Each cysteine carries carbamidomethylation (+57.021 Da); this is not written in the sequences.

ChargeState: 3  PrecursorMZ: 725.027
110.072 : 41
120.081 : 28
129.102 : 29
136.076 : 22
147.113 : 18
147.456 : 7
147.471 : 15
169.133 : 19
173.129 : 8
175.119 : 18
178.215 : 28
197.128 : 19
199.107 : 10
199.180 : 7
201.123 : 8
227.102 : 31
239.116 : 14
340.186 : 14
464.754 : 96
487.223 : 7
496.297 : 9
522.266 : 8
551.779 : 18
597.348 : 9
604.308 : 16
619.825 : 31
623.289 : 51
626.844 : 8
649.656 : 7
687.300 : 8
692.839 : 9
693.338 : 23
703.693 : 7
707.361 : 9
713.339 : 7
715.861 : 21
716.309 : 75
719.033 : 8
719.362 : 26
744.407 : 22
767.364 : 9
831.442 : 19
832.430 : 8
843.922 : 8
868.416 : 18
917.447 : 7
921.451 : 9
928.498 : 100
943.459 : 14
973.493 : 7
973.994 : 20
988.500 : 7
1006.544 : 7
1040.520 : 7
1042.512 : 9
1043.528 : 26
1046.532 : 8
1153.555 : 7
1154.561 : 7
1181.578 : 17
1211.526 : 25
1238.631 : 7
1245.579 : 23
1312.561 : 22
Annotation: y1 +R = 175.119; y4 +HAL = 496.297; y5 +T = 597.348; y6 +F = 744.407; y7 +S = 831.442; y8 +P = 928.498; y8++ = 464.754; y9 +D = 1043.528; y9++ = 522.266; y15++ = 843.922; y16++ +M[Oxidation] = 917.447; y17++ +L = 973.994; y17+++ = 649.656; b2 +PE = 227.102; b3 +L = 340.186; b4 +M[Oxidation] = 487.223; b6 +AE = 687.300; b11 = 1245.579; b11++ = 623.289; b11-CH4SO = 1181.578; a2 = 199.107; p-CH4SO+++ = 703.693; p-H2O+++ = 719.033; p-NH3+++ = 719.362; int SL-CO = 173.129; int SL = 201.123; int TH = 239.116; immonium H = 110.072; immonium F = 120.081
First choice: PELM[Oxidation]AEKDSLDPSFTHALR
How sure: secure
Modifications: oxidation on M4 | Theoretical neutral mass: 2172.0521 Da | Explained intensity: 54% | Bond coverage: 11 of 18 | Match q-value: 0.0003 | Precursor neutral mass: 2172.059 Da | Specificity: one end was not made by the enzyme

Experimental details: Experimental condition: run type: standard; material: synthetic tryptic peptide pool. Setup: Orbitrap Fusion ETD, HCD. Material: synthetic peptides.